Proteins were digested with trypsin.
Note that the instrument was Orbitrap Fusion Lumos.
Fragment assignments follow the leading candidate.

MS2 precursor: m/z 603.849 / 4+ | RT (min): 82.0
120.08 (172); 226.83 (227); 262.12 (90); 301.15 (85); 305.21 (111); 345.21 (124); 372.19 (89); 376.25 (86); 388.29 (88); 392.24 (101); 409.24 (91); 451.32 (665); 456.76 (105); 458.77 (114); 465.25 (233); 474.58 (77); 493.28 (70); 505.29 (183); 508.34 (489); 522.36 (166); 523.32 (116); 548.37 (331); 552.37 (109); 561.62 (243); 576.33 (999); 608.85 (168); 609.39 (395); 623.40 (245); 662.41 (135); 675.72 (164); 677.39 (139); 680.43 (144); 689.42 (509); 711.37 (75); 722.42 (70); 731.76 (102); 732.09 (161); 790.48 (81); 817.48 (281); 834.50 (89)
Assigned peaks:
451.32 → y1
508.34 → y2
609.39 → y3
680.43 → y4
505.29 → b2
576.33 → b3
689.42 → b4
817.48 → b5
662.41 → y4-H2O
262.12 → internal FN
301.15 → internal VSN
372.19 → internal SNVA
120.08 → imm F
305.21 → whole tag
Interpretation: (+304.21)-EAAIQVSNVAIFNAATGK(+304.21)
Est. probability: 90%
Modified residues: a TMTpro tag on the N-terminus and a TMTpro tag on K18
Bonds covered: 8 of 17
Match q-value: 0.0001
Observed mass: 2411.367 Da
Order not fixed by the main ion series: E1-A2, V6-A14